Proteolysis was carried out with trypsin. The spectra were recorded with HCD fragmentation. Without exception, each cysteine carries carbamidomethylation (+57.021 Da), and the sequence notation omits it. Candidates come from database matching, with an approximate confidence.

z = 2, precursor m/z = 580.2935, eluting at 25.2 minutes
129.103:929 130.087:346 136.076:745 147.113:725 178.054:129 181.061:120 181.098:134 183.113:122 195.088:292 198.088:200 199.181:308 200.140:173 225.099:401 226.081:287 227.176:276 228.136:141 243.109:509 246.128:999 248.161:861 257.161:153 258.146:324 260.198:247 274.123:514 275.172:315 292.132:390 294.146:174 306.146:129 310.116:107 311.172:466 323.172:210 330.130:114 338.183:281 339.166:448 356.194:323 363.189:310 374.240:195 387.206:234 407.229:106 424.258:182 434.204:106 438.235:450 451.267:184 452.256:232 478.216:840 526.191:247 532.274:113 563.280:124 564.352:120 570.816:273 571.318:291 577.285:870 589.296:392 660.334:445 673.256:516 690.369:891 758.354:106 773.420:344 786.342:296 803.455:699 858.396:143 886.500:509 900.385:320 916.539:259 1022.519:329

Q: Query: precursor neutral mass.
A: First m/z − 1.00728, then × 2: 1158.572 Da.

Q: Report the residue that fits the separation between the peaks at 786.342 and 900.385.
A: Between the peaks lies a gap of 114.043, matching asparagine (N), for which the residue mass is 114.043.

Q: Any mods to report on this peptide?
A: Nope.

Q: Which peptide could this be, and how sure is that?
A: HGDTDFINLK (firm)

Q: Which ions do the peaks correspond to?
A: y1-H2O+ at 129.10, y1-NH3+ at 130.09, y1+ at 147.11, b2+ at 195.09, y2+ at 260.20, b3+ at 310.12, y3+ at 374.24, b5+ at 526.19, b6+ at 673.26, a7+ at 758.35, b7+ at 786.34, b8+ at 900.39, y9+ at 1022.52
Further peaks fit a co-eluting peptide: QNIIIVDDTK/2 at m/z 579.82, with b2+ at 243.11, y2+ at 248.16, b3+ at 356.19, y3+ at 363.19, y4+ at 478.22, y5+ at 577.29, y6+ at 690.37, y7+ at 803.46, y8+ at 916.54